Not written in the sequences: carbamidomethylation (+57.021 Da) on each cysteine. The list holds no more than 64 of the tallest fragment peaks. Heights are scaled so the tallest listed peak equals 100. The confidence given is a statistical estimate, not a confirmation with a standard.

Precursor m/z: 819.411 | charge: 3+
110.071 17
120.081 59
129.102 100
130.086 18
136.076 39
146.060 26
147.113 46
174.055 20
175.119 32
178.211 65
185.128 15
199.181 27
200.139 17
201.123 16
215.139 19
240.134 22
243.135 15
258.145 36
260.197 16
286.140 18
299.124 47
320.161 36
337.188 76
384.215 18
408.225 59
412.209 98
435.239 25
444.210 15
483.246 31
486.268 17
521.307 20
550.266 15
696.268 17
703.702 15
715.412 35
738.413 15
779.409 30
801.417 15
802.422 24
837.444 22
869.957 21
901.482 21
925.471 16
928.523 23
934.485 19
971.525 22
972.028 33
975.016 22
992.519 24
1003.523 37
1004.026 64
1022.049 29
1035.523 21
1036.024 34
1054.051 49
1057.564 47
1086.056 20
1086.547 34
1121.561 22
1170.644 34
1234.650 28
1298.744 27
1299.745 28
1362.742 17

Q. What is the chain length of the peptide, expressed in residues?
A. 21 residues in total.

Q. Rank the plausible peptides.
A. N(deam)GITGFQM(ox)DIKIENVTKDLM(ox)R, probability 99%

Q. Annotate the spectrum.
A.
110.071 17 unknown
120.081 59 imm. F
129.102 100 unknown
130.086 18 unknown
136.076 39 unknown
146.060 26 unknown
147.113 46 unknown
174.055 20 unknown
175.119 32 y1
178.211 65 unknown
185.128 15 unknown
199.181 27 unknown
200.139 17 unknown
201.123 16 unknown
215.139 19 unknown
240.134 22 unknown
243.135 15 unknown
258.145 36 a3
260.197 16 unknown
286.140 18 b3
299.124 47 unknown
320.161 36 unknown
337.188 76 unknown
384.215 18 unknown
408.225 59 unknown
412.209 98 unknown
435.239 25 y3
444.210 15 b5
483.246 31 unknown
486.268 17 y4-CH4SO
521.307 20 unknown
550.266 15 y4
696.268 17 unknown
703.702 15 unknown
715.412 35 y6-CH4SO
738.413 15 y12++
779.409 30 y6
801.417 15 unknown
802.422 24 unknown
837.444 22 unknown
869.957 21 unknown
901.482 21 unknown
925.471 16 unknown
928.523 23 y8-CH4SO
934.485 19 unknown
971.525 22 unknown
972.028 33 unknown
975.016 22 unknown
992.519 24 y8
1003.523 37 y17-CH4SO++
1004.026 64 y17-CH4SO++ 13C
1022.049 29 unknown
1035.523 21 y17++
1036.024 34 y17++ 13C
1054.051 49 y18-CH4SO++
1057.564 47 y9-CH4SO
1086.056 20 y18++
1086.547 34 y18++ 13C
1121.561 22 y9
1170.644 34 y10-CH4SO
1234.650 28 y10
1298.744 27 y11-CH4SO
1299.745 28 y11-CH4SO 13C
1362.742 17 y11